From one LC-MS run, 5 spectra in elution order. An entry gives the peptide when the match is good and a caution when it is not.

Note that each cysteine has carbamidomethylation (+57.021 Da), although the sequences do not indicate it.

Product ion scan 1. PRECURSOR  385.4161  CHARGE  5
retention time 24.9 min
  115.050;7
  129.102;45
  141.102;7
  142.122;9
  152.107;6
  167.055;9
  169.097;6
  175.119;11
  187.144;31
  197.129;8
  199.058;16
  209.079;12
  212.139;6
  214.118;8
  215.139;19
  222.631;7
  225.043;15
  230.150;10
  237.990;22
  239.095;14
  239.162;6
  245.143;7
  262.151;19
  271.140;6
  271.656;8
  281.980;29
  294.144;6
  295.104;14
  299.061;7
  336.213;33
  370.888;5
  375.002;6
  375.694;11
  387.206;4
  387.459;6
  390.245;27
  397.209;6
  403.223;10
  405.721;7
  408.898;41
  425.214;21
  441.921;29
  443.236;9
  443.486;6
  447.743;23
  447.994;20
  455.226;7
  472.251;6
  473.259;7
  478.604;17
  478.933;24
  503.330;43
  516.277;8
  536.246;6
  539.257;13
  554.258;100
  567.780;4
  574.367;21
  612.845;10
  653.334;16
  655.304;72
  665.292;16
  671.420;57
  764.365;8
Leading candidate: TKGGQQVDRGPQPALKSR
Conf.: 0.99
PTMs: none | Precursor mass error: -0.3 ppm | Share of listed intensity explained: 30% | Taxon: Homo sapiens | Order not fixed by the main ion series: T1-K2, G3-Q5, D8-Q12
Peaks accounted for:
* 175.119 = y1
* 212.139 = b2-H2O
* 230.150 = b2
* 262.151 = y2
* 336.213 = y6++
* 390.245 = y3
* 408.898 = y11+++
* 441.921 = y12+++
* 455.226 = b5-NH3
* 472.251 = b5
* 503.330 = y4
* 574.367 = y5
* 612.845 = y11++
* 671.420 = y6

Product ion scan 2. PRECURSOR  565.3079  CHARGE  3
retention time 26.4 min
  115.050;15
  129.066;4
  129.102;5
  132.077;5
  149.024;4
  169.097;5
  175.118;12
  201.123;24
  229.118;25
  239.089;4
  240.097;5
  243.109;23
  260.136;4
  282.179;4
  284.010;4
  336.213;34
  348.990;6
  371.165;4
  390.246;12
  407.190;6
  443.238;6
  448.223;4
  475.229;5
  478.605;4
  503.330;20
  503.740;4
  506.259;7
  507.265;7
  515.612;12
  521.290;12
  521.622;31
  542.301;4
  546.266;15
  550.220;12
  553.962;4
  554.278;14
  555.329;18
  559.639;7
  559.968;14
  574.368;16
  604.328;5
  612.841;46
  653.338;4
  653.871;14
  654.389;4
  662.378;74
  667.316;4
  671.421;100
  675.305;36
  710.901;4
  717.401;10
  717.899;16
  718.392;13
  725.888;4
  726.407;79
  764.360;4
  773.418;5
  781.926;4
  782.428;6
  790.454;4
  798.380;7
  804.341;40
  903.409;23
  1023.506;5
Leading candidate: GGQQVDRGPQPALKSR
Conf.: 0.99
PTMs: none | Precursor mass error: -0.1 ppm | Share of listed intensity explained: 58% | Taxon: Homo sapiens | Order not fixed by the main ion series: R7-G8, K14-S15
Peaks accounted for:
* 115.050 = b2
* 169.097 = int. PA
* 175.118 = y1
* 243.109 = b3
* 282.179 = int. PAL
* 336.213 = y6++
* 371.165 = b4
* 390.246 = y3
* 448.223 = b9++
* 503.330 = y4
* 503.740 = b10-NH3++
* 555.329 = y10++
* 574.368 = y5
* 604.328 = y11-NH3++
* 612.841 = y11++
* 653.871 = y12-NH3++
* 654.389 = y6-NH3
* 662.378 = y12++
* 671.421 = y6
* 717.401 = y13-H2O++
* 717.899 = y13-NH3++
* 726.407 = y13++
* 781.926 = y14-NH3++
* 782.428 = y14-NH3++ isotope
* 798.380 = b8
* 1023.506 = b10

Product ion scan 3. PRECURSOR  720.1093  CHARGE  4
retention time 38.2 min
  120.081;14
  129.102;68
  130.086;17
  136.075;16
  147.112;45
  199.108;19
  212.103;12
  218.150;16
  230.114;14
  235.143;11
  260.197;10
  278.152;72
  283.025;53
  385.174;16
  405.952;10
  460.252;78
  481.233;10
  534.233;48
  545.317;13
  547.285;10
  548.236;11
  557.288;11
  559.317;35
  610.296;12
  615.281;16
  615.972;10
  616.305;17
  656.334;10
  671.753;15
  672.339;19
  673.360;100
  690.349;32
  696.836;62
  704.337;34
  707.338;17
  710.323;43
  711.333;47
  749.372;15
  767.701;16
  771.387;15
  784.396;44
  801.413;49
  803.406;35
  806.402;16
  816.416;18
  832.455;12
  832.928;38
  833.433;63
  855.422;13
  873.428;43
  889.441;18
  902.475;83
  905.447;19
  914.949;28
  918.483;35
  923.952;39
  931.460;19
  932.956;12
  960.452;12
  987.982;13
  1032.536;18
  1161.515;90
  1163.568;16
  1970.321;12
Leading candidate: TPFKAWNDTTKAPTADTQTQNVNQAK picked at isotope +1
Conf.: 0.90
PTMs: none | Share of listed intensity explained: 48% | Taxon: Homo sapiens | Order not fixed by the main ion series: T1-P2, F3-A5, W6-D8, T9-D16, N23-Q24
Peaks accounted for:
* 120.081 = immonium F
* 129.102 = y1-H2O
* 130.086 = y1-NH3
* 147.112 = y1
* 199.108 = b2
* 212.103 = int. TQ-H2O
* 218.150 = y2
* 230.114 = int. TQ
* 385.174 = int. PTAD
* 460.252 = y4
* 545.317 = b5
* 557.288 = y10-H2O++
* 559.317 = y5
* 615.281 = y11-NH3++
* 616.305 = b17+++
* 656.334 = y6-NH3
* 672.339 = b12-H2O++
* 673.360 = y6
* 749.372 = y14-H2O++
* 771.387 = b14-H2O++
* 784.396 = y7-NH3
* 801.413 = y7
* 806.402 = b22+++
* 873.428 = b16++
* 902.475 = y8
* 914.949 = b17-H2O++
* 923.952 = b17++
* 960.452 = b8
* 987.982 = b18++

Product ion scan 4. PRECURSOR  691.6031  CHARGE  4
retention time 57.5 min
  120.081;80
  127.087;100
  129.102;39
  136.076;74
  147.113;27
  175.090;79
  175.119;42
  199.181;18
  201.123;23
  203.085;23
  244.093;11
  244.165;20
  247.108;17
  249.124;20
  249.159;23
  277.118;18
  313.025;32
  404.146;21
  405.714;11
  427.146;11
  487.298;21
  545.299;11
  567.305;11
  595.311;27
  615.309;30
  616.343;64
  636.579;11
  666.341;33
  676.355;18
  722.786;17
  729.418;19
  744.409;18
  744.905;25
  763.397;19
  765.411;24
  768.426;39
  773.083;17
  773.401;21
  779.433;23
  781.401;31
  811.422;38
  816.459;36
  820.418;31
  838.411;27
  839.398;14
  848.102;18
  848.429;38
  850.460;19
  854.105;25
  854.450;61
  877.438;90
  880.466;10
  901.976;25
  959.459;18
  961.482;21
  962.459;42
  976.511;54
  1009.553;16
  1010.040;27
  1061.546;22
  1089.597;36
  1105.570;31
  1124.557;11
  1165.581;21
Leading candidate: AMQDAEVSKSDIGEVILVGGMTRMPK picked at isotope +1
Conf.: 0.90
PTMs: none | Share of listed intensity explained: 31% | Taxon: Homo sapiens | Order not fixed by the main ion series: A1-M2, A5-V7, S8-K9, S10-I12, G13-I16, M21-M24
Peaks accounted for:
* 129.102 = y1-H2O
* 147.113 = y1
* 175.090 = a2
* 203.085 = b2
* 244.165 = y2
* 545.299 = y10++
* 744.409 = y14++
* 744.905 = y14++ isotope
* 763.397 = y6
* 773.083 = y22+++
* 811.422 = y23+++
* 820.418 = y7
* 854.105 = y24+++
* 877.438 = y8
* 901.976 = y17++
* 976.511 = y9
* 1009.553 = y19++
* 1089.597 = y10

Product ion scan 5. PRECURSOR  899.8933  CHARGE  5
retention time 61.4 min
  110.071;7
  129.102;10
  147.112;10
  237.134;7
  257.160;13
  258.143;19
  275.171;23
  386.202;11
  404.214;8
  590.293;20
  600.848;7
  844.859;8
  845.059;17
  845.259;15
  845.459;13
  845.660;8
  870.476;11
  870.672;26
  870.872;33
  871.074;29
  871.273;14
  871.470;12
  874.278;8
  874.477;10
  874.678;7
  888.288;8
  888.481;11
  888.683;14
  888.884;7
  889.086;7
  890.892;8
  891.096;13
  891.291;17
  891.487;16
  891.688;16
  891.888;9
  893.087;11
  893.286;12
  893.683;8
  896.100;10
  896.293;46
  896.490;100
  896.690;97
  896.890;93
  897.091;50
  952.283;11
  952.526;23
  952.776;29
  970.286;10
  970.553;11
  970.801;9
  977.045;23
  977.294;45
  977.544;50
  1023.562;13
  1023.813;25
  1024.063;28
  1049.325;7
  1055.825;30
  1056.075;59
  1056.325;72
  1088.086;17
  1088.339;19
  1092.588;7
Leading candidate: HVQELRPIARPNPGFLRQLQIYQGILTASRQSHVWEQK picked at isotope +1
Conf.: 0.50
Peaks accounted for:
* 110.071 = immonium H
* 129.102 = y1-H2O
* 147.112 = y1
* 237.134 = b2
* 257.160 = y2-H2O
* 258.143 = y2-NH3
* 275.171 = y2
* 386.202 = y3-H2O
* 404.214 = y3
* 590.293 = y4
* 600.848 = b10++
* 896.293 = prec-NH3^5
* 896.490 = prec-NH3^5 isotope
* 896.690 = prec-NH3^5 2nd isotope
* 896.890 = prec-NH3^5 3rd isotope

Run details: Organism of origin: Homo sapiens. The protease here was trypsin. Fragmentation method: HCD.